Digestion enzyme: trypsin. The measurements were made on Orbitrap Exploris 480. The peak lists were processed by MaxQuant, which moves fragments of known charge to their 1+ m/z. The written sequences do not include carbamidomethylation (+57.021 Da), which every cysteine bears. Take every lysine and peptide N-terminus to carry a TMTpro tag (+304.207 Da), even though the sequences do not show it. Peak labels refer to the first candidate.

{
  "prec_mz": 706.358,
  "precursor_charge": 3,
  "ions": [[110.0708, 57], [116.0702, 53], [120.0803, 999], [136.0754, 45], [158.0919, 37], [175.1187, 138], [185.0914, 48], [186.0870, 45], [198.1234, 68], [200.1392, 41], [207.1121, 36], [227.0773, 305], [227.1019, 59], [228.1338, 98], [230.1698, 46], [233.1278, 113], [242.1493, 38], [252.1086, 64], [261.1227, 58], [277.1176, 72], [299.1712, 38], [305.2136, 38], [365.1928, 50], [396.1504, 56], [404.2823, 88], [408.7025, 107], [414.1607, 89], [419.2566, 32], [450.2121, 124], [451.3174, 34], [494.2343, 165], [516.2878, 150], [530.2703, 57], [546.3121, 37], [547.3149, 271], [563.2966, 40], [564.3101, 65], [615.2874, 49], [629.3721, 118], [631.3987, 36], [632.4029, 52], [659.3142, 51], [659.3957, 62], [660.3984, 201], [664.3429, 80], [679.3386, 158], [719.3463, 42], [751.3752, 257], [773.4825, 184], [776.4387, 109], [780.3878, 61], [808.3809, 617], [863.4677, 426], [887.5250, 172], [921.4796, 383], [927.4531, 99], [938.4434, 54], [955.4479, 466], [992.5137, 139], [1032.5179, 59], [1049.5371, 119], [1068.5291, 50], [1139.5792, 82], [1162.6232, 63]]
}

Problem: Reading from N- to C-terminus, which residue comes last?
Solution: Arginine (R)

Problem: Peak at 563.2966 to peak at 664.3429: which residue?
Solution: The distance between the peaks is 101.0463, which fits the residue mass of threonine (T), 101.0477.

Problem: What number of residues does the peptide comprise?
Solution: Residues: 16.

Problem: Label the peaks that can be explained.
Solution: 175.1187 y1 | 450.2121 y4 | 563.2966 y5 | 664.3429 y6 | 751.3752 y7 | 921.4796 y9 | 1049.5371 y10 | 1162.6232 y11 | 404.2823 b1 | 564.3101 b2 | 679.3386 b3 | 808.3809 b4 | 955.4479 b5 | 1068.5291 b6 | 158.0919 y1-NH3 | 1032.5179 y10-NH3 | 780.3878 a4 | 927.4531 a5 | 186.0870 internal QG | 242.1493 internal LQ | 277.1176 internal EF | 299.1712 internal LQG | 120.0803 Imm-F | 305.2136 intact tag

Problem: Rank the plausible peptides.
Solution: VCDEFLQGLSTLGMSR
How sure: confident, 99%
Runners-up: none found